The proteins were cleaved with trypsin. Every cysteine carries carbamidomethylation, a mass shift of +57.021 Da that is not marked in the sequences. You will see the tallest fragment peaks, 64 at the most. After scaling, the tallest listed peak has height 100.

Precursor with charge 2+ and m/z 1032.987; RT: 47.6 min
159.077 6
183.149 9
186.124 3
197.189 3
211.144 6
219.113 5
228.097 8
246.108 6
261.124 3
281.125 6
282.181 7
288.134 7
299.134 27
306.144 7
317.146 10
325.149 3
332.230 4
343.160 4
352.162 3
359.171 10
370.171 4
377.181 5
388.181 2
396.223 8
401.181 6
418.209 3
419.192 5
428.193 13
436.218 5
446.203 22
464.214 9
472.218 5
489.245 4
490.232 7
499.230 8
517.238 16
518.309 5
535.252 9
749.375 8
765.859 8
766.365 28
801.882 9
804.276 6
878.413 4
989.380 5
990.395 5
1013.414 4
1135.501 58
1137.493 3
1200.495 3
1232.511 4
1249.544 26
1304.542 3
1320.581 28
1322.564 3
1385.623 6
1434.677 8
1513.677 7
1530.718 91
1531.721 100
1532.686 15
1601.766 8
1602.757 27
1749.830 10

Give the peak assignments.
1531.721 y13 13C, 1530.718 y13, 1135.501 y9, 1320.581 y11, 299.134 b4-H2O, 1249.544 y10, 446.203 b5-H2O, 517.238 b6-H2O, 317.146 b4, 535.252 b6, 464.214 b5, 183.149 PI-CO internal, 396.223 PIAN internal, 228.097 b3-H2O, 1601.766 y14, 749.375 y6, 765.859 y13²⁺, 306.144 SAF internal, 288.134 SAF-H2O internal, 282.181 API internal, 246.108 b3, 804.276 PCECAW internal, 159.077 b2, 211.144 PI internal, 377.181 ASAF internal, 219.113 AF internal, 518.309 y4, 436.218 a5, 878.413 y7, 332.230 y3, 1232.511 y10-NH3, 186.124 GK internal

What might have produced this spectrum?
{"SASAFAPIANPCECAWGKK": "99%"}

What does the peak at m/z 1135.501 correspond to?
The signal at m/z 1135.501 is annotated y9: the last 9 residues (PCECAWGKK), charge 1+.

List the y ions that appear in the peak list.
y3, y4, y6, y7, y9, y10, y11, y13 and y14.

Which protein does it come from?
S-formylglutathione hydrolase (SMACR_02251, A0A8S8ZJR2), residues 276 to 294.

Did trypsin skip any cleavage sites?
The chain stayed uncut after K18, which makes 1.